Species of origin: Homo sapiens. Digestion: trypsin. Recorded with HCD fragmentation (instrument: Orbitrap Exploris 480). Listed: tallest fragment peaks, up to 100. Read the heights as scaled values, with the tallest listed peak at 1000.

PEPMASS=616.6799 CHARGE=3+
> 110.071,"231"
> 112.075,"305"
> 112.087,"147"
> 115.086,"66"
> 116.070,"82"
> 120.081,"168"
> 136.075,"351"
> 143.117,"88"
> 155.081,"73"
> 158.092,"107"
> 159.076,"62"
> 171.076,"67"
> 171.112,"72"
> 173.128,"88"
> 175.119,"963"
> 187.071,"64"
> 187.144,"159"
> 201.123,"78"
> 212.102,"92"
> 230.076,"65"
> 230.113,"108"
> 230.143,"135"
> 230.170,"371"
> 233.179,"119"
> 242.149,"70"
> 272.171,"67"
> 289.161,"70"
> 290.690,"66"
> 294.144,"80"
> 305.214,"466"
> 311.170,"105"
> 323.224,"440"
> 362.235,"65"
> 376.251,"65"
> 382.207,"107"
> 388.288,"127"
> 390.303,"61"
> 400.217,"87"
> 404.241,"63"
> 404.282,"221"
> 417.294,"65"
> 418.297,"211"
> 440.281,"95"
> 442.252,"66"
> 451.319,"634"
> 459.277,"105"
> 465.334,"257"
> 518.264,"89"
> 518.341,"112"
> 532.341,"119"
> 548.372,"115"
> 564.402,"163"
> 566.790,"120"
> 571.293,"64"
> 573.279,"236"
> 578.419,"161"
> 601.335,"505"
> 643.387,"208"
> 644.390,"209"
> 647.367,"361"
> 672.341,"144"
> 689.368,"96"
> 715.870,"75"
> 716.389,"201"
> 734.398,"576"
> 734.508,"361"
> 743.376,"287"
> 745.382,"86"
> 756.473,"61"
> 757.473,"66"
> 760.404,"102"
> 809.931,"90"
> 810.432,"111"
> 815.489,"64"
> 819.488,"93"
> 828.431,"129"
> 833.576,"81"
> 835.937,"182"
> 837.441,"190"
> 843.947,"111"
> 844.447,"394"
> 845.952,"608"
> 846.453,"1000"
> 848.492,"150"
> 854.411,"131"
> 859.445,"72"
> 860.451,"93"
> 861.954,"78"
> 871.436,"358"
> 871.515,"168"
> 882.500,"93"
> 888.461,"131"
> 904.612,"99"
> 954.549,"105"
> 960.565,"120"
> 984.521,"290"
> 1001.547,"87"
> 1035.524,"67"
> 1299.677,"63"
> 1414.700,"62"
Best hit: (tmtpro)-LNDSILQATEQRR, almost certain
Modifications: a TMTpro tag on the N-terminus
Theoretical neutral mass: 1847.0186 Da
Precursor error: -0.4 ppm
Matched intensity: 33%
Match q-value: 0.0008
Precursor neutral mass: 1847.018 Da
Peaks accounted for:
175.119	y_1 +R
459.277	y_3 +QR
230.143	y_3 2+
689.368	y_5 +TE
760.404	y_6 +A
888.461	y_7 +Q
1001.547	y_8 +L
601.335	y_10 2+ +SI
715.870	y_12 2+ +ND
418.297	b_1 +(tmtpro)-L
532.341	b_2 +N
647.367	b_3 +D
734.398	b_4 +S
960.565	b_6 +IL
158.092	y_1-NH3
442.252	y_3-NH3
571.293	y_4-NH3
672.341	y_5-NH3
743.376	y_6-NH3
871.436	y_7-NH3
984.521	y_8-NH3
716.389	b_4-H2O
390.303	a_1
112.087	Imm-R-NH3
305.214	tag ion